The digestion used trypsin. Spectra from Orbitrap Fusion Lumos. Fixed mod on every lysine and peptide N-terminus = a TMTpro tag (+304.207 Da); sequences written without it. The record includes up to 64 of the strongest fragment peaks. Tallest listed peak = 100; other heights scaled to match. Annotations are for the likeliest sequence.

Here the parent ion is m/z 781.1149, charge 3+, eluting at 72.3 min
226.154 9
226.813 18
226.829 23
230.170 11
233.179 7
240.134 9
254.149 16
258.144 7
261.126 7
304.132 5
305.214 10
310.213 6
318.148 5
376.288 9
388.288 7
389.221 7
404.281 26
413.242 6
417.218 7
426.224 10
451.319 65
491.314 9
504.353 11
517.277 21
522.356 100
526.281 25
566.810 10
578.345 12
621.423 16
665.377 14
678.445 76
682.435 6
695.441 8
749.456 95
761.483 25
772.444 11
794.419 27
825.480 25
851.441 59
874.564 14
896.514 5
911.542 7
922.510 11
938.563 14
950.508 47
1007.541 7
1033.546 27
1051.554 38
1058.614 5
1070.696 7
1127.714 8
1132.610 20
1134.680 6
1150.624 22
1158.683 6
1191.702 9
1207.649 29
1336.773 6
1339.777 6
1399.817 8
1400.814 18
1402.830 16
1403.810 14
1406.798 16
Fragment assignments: {"y1": 451.319, "y2": 522.356, "y3": 621.423, "y4": 678.445, "y5": 825.480, "y5(2+)": 413.242, "y6": 938.563, "y8": 1134.680, "y9": 1191.702, "b1": 404.281, "b2": 491.314, "b3": 578.345, "b4": 665.377, "b5": 794.419, "b6": 851.441, "b7": 950.508, "b8": 1051.554, "b9": 1150.624, "b10": 1207.649, "y5-64": 761.483, "y6-64": 874.564, "y9-64": 1127.714, "b8-18": 1033.546, "b9-18": 1132.610, "a1": 376.288, "a7": 922.510, "int(GVT-18)": 240.134, "int(VGP)": 254.149, "int(GVT)": 258.144, "int(LM[Oxidation])": 261.126, "int(M[Oxidation]GV)": 304.132, "int(PVL)": 310.213, "int(LM[Oxidation]G)": 318.148, "int(VLM[Oxidation]G)": 417.218, "tag ion": 305.214}
Assignment: VSSSEGVTVGPVLM[Oxidation]GVAK
Certainty: 99%
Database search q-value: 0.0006; Order not fixed by the main ion series: P11-V12